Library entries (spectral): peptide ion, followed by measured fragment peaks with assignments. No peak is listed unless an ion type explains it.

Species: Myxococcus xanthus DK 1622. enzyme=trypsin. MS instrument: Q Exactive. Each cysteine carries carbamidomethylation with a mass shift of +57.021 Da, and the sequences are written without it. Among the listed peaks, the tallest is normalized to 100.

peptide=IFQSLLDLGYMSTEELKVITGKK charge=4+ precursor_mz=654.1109
183.114 5 int. SL-18
186.123 8 int. GK
189.087 5 int. ST
193.097 30 int. GY-28
199.180 14 int. LL-28
201.123 47 int. SL
215.138 7 int. IT
219.080 5 int. MS
221.092 20 int. GY
227.176 6 int. LL
229.118 28 int. LD
231.098 5 int. TE
233.165 35 a2
261.159 19 b2
267.115 20 int. YM-28
276.134 21 int. FQ
286.140 6 int. DLG
287.172 5 int. TGK
295.111 5 int. YM
314.207 5 y6-18^2+
329.183 7 int. QSL
332.229 13 y3
334.176 4 int. LGY
342.205 7 int. LLD
389.219 22 b3
429.236 4 int. SLLD
433.275 26 y4
439.164 4 int. GYMS
447.174 5 int. STEE
458.240 19 b4-18
476.249 19 b4
508.333 4 y9^2+
546.363 23 y5
561.342 7 a5
571.322 8 b5-18
572.849 6 y10^2+
589.336 22 b5
623.372 14 y11^2+
627.410 6 y6-18
645.429 26 y6
657.885 7 y12-18^2+
666.889 100 y12^2+
702.418 7 b6
723.398 7 y13-18^2+
732.410 89 y13^2+
799.436 5 b7-18
804.943 5 y14-18^2+
813.933 30 y14^2+
817.442 41 b7
842.453 92 y15^2+
886.609 22 y8
898.998 7 y16^2+
956.510 13 y17^2+
987.556 5 b9
1013.042 5 y18^2+
1015.647 20 y9
1144.690 6 y10
1245.727 13 y11
1332.773 19 y12
Conf.: confident

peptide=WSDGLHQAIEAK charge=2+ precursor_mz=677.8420
101.071 16 immonium Q
102.055 14 immonium E
110.072 41 immonium H
129.103 64 y1-18
130.086 30 y1-17
147.113 43 y1
159.092 100 immonium W
171.112 5 int. GL
200.139 7 y2-18
201.123 5 y2-17
218.150 59 y2
246.126 4 a2
274.120 14 b2
329.182 15 y3-18
347.194 6 y3
398.718 6 y7^2+
460.273 5 y4
483.773 14 y9^2+
541.286 19 y10^2+
576.288 5 y11-17^2+
584.804 18 y11^2+
659.367 16 y6
669.324 28 parent-17^2+
796.430 17 y7
878.383 12 b8-17
1081.565 13 y10
1120.506 7 b10-17
1168.586 21 y11
Conf.: confident

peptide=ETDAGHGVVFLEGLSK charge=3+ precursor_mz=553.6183
120.081 100 immonium F
129.102 16 y1-18
130.086 7 y1-17
143.118 2 int. GL-28
147.113 12 y1
167.093 4 int. GH-28
171.113 4 int. GL
187.071 5 int. DA
195.089 6 int. GH
201.124 2 int. LS
203.103 8 a2
213.087 12 b2-18
215.139 4 int. LE-28
216.134 10 y2-18
219.149 6 int. VF-28
231.098 2 b2
233.165 18 int. FL-28
234.145 40 y2
243.134 5 int. LE
247.144 4 int. VF
252.110 4 int. GHG
261.160 11 int. FL
266.126 2 int. AGH
300.155 11 int. LEG
323.146 3 int. AGHG
323.692 3 y6^2+
328.114 9 b3-18
347.229 7 y3
351.176 3 int. GHGV
386.242 3 y4-18
397.227 3 y7^2+
399.152 6 b4-18
404.250 35 y4
447.226 4 int. FLEG
515.283 14 y5-18
533.293 45 y5
593.234 12 b6-18
593.337 6 y11^2+
621.847 4 y12^2+
646.377 38 y6
650.253 31 b7-18
657.366 4 y13^2+
668.268 2 b7
714.878 8 y14^2+
749.321 53 b8-18
767.326 4 b8
775.440 2 y7-18
793.444 34 y7
848.389 42 b9-18
866.400 4 b9
892.514 11 y8
991.585 2 y9
995.459 15 b10-18
1048.602 9 y10
Conf.: confident